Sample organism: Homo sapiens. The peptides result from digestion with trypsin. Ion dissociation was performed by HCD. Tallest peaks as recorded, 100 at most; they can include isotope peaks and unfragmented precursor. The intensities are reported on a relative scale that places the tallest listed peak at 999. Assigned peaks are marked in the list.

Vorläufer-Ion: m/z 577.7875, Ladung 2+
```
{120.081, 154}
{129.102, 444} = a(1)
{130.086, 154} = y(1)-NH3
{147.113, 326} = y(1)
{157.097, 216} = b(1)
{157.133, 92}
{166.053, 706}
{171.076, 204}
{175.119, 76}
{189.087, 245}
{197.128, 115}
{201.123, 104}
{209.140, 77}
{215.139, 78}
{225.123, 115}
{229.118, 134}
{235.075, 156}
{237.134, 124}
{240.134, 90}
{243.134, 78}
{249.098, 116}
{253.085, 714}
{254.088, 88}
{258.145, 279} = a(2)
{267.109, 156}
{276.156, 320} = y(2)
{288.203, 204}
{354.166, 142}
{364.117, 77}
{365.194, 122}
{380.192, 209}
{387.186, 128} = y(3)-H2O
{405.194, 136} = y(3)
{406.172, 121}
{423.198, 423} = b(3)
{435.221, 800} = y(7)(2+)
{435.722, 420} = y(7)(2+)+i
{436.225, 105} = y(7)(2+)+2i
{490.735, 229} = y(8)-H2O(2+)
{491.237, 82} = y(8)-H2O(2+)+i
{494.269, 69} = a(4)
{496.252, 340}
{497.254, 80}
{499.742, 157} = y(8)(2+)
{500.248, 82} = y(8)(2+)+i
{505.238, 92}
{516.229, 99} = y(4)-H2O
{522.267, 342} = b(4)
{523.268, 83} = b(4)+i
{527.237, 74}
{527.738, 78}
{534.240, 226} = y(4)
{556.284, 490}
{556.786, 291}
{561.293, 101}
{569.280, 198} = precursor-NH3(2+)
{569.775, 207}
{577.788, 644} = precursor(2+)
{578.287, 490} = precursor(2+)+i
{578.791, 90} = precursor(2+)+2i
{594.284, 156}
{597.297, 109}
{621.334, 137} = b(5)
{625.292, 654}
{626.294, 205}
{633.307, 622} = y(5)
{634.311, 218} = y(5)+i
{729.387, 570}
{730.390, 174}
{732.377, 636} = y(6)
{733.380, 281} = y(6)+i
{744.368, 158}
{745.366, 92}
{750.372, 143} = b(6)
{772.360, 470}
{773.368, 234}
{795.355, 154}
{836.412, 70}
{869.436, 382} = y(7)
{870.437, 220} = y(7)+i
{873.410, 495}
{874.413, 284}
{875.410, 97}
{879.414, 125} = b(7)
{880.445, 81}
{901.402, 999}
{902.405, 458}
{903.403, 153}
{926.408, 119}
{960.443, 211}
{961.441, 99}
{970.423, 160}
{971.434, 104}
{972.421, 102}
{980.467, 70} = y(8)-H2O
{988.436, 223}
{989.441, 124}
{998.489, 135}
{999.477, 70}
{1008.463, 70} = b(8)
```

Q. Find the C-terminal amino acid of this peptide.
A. Lysine, K.

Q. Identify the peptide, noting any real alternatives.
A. [+43.0058]-LEHVVEEEK
Assignment confidence: almost certain
Not ruled out: none close